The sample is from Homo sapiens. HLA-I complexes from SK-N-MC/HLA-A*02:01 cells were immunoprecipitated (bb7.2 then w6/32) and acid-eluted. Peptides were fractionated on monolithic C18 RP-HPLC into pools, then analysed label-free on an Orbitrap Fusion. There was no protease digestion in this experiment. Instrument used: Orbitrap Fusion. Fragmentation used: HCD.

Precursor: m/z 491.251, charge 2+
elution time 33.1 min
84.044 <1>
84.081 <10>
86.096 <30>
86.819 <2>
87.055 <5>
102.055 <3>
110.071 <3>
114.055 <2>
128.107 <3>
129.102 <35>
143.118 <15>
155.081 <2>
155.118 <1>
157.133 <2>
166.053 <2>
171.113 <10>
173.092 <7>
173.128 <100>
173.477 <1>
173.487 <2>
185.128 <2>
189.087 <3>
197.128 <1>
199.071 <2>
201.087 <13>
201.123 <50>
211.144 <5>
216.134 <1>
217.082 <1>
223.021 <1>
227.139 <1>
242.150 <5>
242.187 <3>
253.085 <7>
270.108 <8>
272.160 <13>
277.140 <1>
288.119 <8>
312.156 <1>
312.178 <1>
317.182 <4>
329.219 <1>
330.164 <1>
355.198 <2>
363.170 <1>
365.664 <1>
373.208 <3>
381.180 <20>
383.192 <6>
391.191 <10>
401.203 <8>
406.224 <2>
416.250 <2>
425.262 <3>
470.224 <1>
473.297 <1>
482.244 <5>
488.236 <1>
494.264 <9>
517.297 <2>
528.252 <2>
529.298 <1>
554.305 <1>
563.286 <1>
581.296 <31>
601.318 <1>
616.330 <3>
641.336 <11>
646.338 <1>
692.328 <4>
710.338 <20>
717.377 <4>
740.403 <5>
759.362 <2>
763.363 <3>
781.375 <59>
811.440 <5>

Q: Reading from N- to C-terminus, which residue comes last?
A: Methionine (M).

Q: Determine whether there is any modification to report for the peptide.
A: Yes, record oxidation on M9.

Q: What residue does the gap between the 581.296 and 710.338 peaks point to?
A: The gap comes to 129.042. The residue that fits is glutamate (E), residue mass 129.043.

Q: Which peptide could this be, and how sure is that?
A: SLAESIKSM(+15.99)
Match confidence: secure

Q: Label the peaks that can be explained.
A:
y1 +M(+15.99)	166.053
y2 +S	253.085
y3 +K	381.180
y4 +I	494.264
y5 +S	581.296
y6 +E	710.338
y7 +A	781.375
y7 2+	391.191
b2 +SL	201.123
b3 +A	272.160
b4 +E	401.203
b5 +S	488.236
b6 +I	601.318
y2-CH4SO	189.087
y3-CH4SO	317.182
y3-H2O	363.170
y5-CH4SO	517.297
y5-H2O	563.286
y6-CH4SO	646.338
y6-H2O	692.328
y7-CH4SO	717.377
y7-H2O	763.363
b4-H2O	383.192
b5-H2O	470.224
a2	173.128
a4	373.208
p-H2O 2+	482.244
internal LA-CO	157.133
internal AE-CO	173.092
internal LA	185.128
internal ES-H2O	199.071
internal AE	201.087
internal KS	216.134
internal ES	217.082
internal IK	242.187
internal AES-H2O	270.108
internal AES	288.119
internal ESI-H2O	312.156
internal SIK	329.219
internal ESI	330.164
internal SIKS	416.250
immonium E-H2O	84.044
immonium K-NH3	84.081
immonium L/I	86.096
immonium E	102.055